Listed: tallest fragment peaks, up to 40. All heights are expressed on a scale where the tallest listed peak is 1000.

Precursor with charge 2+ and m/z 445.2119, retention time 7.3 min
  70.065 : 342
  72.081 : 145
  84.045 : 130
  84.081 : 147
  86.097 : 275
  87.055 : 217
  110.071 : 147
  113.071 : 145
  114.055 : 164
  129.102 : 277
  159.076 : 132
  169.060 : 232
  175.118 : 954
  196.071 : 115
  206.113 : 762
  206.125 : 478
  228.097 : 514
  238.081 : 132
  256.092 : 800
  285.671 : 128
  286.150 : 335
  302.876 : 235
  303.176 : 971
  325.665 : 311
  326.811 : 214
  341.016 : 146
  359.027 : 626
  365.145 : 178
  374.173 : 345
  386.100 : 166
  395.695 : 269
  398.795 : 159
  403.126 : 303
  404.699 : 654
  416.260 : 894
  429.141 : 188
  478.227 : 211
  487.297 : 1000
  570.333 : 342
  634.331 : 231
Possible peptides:
* (+26)-DNM(ox)ALQR (0.85)
Monoisotopic mass: 888.4124 Da | Mass error: -3.5 ppm | Explained intensity: 53% | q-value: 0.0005 | Protein: Stress-70 protein, mitochondrial (Hspa9, P38647) | Protein positions: 301-307 | Species: Mus musculus
Assigned peaks: 84.05: immonium Q-NH3, 86.10: immonium L/I, 87.06: immonium N, 114.06: a1, 175.12: y1, 228.10: a2, 238.08: b2-H2O, 256.09: b2, 286.15: y2-NH3, 303.18: y2, 386.10: b3-NH3, 403.13: b3, 416.26: y3, 487.30: y4, 570.33: y5-CH4SO, 634.33: y5

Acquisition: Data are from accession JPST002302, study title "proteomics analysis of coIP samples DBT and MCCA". The specimen is from Mus musculus. Co-immunoprecipitation proteomics from mouse hearts to examine interaction partners of BCKDH complex component DBT and of MCCA in wild type versus mitolnc-deficient mice. Specific antibody pull-downs are compared with IgG control pull-downs, with three biological replicates per group, each analysed as several runs. The sample: treatment: anti-DBT antibody pull-down. Proteolysis: trypsin. Instrument and fragmentation method: Q Exactive, HCD.